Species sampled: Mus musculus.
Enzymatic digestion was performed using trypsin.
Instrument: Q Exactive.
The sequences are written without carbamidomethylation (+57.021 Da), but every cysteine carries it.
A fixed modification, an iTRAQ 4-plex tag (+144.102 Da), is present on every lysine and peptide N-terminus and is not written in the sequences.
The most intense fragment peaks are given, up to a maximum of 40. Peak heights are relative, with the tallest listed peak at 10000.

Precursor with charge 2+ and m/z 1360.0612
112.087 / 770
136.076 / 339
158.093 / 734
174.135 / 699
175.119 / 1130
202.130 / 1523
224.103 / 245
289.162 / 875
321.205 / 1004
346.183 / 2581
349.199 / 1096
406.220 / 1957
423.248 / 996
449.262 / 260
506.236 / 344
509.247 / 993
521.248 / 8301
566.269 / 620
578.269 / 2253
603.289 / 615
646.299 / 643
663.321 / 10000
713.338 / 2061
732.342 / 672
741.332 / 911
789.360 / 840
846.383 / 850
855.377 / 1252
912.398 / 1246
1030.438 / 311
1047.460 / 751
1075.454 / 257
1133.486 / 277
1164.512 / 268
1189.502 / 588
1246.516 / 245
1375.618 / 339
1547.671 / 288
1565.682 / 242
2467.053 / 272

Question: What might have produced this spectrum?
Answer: GFGDGYNGYGGGPGGGNFGGS(ph)PGYGGGR
P(correct): 0.99

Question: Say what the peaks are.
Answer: 175.119 is y1 +R; 289.162 is y3 +GG; 346.183 is y4 +G; 509.247 is y5 +Y; 566.269 is y6 +G; 663.321 is y7 +P; 202.130 is b1 +G; 349.199 is b2 +F; 406.220 is b3 +G; 521.248 is b4 +D; 578.269 is b5 +G; 741.332 is b6 +Y; 855.377 is b7 +N; 912.398 is b8 +G; 1075.454 is b9 +Y; 1189.502 is b11 +GG; 1246.516 is b12 +G; 158.093 is y1-NH3; 646.299 is y7-NH3; 732.342 is y8-H3PO4; 789.360 is y9-H3PO4; 846.383 is y10-H3PO4; 1164.512 is y13-H3PO4; 1375.618 is y16-H3PO4; 174.135 is a1; 321.205 is a2; 713.338 is a6; 1047.460 is a9; 112.087 is Imm-R-NH3; 136.076 is Imm-Y

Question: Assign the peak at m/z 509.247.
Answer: Peak at m/z 509.247, assigned y5: the last 5 residues (YGGGR), charge 1+.

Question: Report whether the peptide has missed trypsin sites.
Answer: None present.

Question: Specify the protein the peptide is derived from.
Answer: Heterogeneous nuclear ribonucleoproteins A2/B1 (Hnrnpa2b1, O88569), residues 239 to 266.